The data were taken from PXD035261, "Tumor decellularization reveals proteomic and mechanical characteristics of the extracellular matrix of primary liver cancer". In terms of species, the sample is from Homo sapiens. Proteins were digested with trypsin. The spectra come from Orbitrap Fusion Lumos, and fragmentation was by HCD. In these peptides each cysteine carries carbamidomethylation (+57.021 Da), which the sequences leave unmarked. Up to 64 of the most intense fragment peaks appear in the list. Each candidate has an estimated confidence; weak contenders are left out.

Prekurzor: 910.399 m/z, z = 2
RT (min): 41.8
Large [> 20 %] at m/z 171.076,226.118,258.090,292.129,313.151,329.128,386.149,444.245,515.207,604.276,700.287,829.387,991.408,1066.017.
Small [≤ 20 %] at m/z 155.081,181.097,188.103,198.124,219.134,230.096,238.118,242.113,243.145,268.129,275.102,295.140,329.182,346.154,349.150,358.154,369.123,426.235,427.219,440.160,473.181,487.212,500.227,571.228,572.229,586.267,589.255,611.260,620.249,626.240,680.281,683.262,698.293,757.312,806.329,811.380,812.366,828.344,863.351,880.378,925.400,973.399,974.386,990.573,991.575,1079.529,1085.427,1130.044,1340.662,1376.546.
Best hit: YQPCAWGQPQCPQSI (confidence 99%)
Mods: only the fixed ones
Formula: C79H114N22O24S2
Theoretical neutral mass: 1818.7818 Da
Explained intensity: 62%
Bond coverage: 8 of 14
Species: Homo sapiens
Fragment matches: 219.134 = y2, 275.102 = b2-NH3, 292.129 = b2, 295.140 = internal PQS-H2O, 313.151 = internal PQS, 329.128 = internal PCA, 329.182 = y3-H2O, 386.149 = internal QPC, 426.235 = y4-H2O, 427.219 = y4-NH3, 444.245 = y4, 473.181 = internal CPQS, 515.207 = internal PCAW, 572.229 = internal PCAWG, 586.267 = y5-H2O, 604.276 = y5, 611.260 = internal PQCPQ, 620.249 = b5, 698.293 = internal PQCPQS, 700.287 = internal PCAWGQ, 806.329 = b6, 811.380 = y7-H2O, 812.366 = y7-NH3, 829.387 = y7, 863.351 = b7, 973.399 = b8-H2O, 974.386 = b8-NH3, 991.408 = b8, 1376.546 = b11